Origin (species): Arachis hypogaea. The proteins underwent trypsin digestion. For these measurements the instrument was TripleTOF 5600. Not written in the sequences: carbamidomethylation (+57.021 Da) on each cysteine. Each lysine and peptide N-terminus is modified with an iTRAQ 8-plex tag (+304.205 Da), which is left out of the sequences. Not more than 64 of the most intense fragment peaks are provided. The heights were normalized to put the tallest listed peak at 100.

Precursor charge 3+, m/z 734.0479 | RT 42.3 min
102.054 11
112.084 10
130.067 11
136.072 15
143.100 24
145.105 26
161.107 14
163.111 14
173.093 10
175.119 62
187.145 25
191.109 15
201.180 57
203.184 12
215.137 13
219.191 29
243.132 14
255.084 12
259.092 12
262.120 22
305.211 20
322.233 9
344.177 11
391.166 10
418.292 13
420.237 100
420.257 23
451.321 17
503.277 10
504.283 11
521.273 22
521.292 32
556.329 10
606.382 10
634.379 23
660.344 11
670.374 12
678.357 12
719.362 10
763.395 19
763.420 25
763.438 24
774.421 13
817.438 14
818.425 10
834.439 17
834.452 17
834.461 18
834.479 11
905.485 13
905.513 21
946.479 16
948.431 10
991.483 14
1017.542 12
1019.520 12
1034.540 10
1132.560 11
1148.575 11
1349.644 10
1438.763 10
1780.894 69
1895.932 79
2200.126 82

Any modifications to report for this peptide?
Yes. Modification list: deamidation on N1.

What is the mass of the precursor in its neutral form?
2199.122 Da, which is the difference m/z − 1.00728 multiplied by 3.

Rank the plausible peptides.
N[+0.9840]TLEAAFNAEFNEIRR
Match confidence: 99%
Alternative assignments: none in contention

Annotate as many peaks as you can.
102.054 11 imm(E)
112.084 10 ?
130.067 11 ?
136.072 15 ?
143.100 24 ?
145.105 26 ?
161.107 14 ?
163.111 14 ?
173.093 10 ?
175.119 62 y1
187.145 25 ?
191.109 15 ?
201.180 57 ?
203.184 12 ?
215.137 13 ?
219.191 29 ?
243.132 14 ?
255.084 12 ?
259.092 12 ?
262.120 22 ?
305.211 20 tag ion
322.233 9 ?
344.177 11 ?
391.166 10 ?
418.292 13 ?
420.237 100 b1
420.257 23 ?
451.321 17 ?
503.277 10 b2-H2O
504.283 11 ?
521.273 22 ?
521.292 32 b2
556.329 10 y4-NH3
606.382 10 a3
634.379 23 b3
660.344 11 ?
670.374 12 y5-NH3
678.357 12 ?
719.362 10 y12²⁺
763.395 19 ?
763.420 25 b4
763.438 24 ?
774.421 13 ?
817.438 14 b5-NH3
818.425 10 ?
834.439 17 ?
834.452 17 b5
834.461 18 y6
834.479 11 ?
905.485 13 b6
905.513 21 ?
946.479 16 y7-NH3
948.431 10 ?
991.483 14 ?
1017.542 12 ?
1019.520 12 ?
1034.540 10 y8
1132.560 11 ?
1148.575 11 y9
1349.644 10 b10-NH3
1438.763 10 ?
1780.894 69 y15
1895.932 79 ?
2200.126 82 parent

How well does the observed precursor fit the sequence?
Using the theoretical m/z of 734.0482, one obtains an error of -0.4 ppm.

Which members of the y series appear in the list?
y1, y6, y8, y9, y12 and y15.